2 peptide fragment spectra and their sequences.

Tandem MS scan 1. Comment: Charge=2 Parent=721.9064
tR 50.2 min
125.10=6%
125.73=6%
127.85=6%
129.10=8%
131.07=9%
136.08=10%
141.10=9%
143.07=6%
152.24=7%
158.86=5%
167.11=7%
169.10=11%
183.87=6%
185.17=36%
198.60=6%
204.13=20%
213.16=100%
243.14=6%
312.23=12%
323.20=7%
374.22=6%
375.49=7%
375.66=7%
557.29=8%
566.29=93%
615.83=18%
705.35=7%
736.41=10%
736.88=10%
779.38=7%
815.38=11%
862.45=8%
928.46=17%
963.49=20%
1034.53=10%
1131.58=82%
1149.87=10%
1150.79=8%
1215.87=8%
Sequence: LVVPATQCGSLIGKG
Reliability: high, 90%
PTMs: none
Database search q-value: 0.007
Taxon: Homo sapiens
Neutral mass: 1441.798 Da
Explained peaks: 141.10 -> int. PA-CO | 169.10 -> int. PA | 185.17 -> a2 | 204.13 -> y2 | 213.16 -> b2 | 312.23 -> b3 | 557.29 -> y12-H2O^2+ | 566.29 -> y12^2+ | 615.83 -> y13^2+ | 862.45 -> y9 | 963.49 -> y10 | 1034.53 -> y11 | 1131.58 -> y12

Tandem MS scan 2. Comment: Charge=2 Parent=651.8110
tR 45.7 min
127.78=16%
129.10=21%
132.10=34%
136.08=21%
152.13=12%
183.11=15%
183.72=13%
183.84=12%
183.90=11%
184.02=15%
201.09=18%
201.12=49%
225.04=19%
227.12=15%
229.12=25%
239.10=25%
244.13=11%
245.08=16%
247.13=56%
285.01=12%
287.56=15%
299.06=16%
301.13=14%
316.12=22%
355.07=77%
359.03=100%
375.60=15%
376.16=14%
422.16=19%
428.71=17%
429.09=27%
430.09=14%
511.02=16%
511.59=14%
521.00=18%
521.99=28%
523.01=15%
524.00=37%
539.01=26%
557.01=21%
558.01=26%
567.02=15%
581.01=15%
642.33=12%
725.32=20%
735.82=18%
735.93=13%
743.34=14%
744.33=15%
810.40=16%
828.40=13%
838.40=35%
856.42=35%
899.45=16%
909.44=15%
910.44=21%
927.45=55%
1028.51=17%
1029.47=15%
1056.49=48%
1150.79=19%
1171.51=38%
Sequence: EVERDNLAEDI
Reliability: high, 95%
PTMs: none
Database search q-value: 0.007
Taxon: Homo sapiens
Neutral mass: 1301.607 Da
Explained peaks: 132.10 -> y1 | 201.12 -> a2 | 229.12 -> b2 | 247.13 -> y2 | 316.12 -> int. AED | 428.71 -> b7^2+ | 725.32 -> b6-H2O | 743.34 -> b6 | 838.40 -> b7-H2O | 856.42 -> b7 | 909.44 -> b8-H2O | 910.44 -> b8-NH3 | 927.45 -> b8 | 1056.49 -> b9 | 1171.51 -> b10

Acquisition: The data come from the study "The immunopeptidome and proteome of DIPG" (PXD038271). Sample species: Homo sapiens. Immunopeptidomics of patient-derived diffuse intrinsic pontine glioma (DIPG) cell lines to find HLA class I-presented peptide targets for immunotherapy. Four HLA-A*02:01-positive cell lines were lysed and HLA complexes captured sequentially, first with the anti-HLA-A2 antibody BB7.2, then with the pan class I antibody W6/32, giving one run per antibody per line. Sample conditions: strain: SU-DIPG27; material: cultured cells; health: diffuse intrinsic pontine glioma; medium: tumor stem medium; extract: HLA-A2 peptide pull-down (BB7.2); method: Q Exactive Plus, nanoLC-MS/MS DDA. The peptides were measured without protease digestion. Note that fragmentation was by HCD.